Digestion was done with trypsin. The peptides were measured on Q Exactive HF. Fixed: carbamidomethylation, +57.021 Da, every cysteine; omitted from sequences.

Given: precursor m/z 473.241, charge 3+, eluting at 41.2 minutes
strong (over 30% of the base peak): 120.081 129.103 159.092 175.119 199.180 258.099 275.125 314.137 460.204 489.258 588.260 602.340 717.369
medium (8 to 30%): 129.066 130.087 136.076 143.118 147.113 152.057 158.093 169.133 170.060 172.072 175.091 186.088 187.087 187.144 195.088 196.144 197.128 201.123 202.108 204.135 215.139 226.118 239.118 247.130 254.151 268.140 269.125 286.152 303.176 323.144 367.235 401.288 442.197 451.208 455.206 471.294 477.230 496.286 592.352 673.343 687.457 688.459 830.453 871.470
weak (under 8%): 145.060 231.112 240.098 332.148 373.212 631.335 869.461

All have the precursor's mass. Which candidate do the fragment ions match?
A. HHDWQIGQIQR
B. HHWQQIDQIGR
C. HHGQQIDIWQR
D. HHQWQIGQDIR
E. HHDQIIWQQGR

HHGQQIDIWQR, labeled C.

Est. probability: 99%
Identified fragments:
m/z 158.09: y1-NH3
m/z 159.09: Imm-W
m/z 175.12: y1
m/z 186.09: internal-GQ
m/z 195.09: internal-HG
m/z 247.13: a2
m/z 275.13: b2
m/z 286.15: y2-NH3
m/z 303.18: y2
m/z 314.14: b3-H2O
m/z 323.14: internal-HGQ
m/z 332.15: b3
m/z 442.20: b4-H2O
m/z 451.21: internal-HGQQ
m/z 460.20: b4
m/z 489.26: y3
m/z 588.26: b5
m/z 602.34: y4
m/z 717.37: y5
m/z 830.45: y6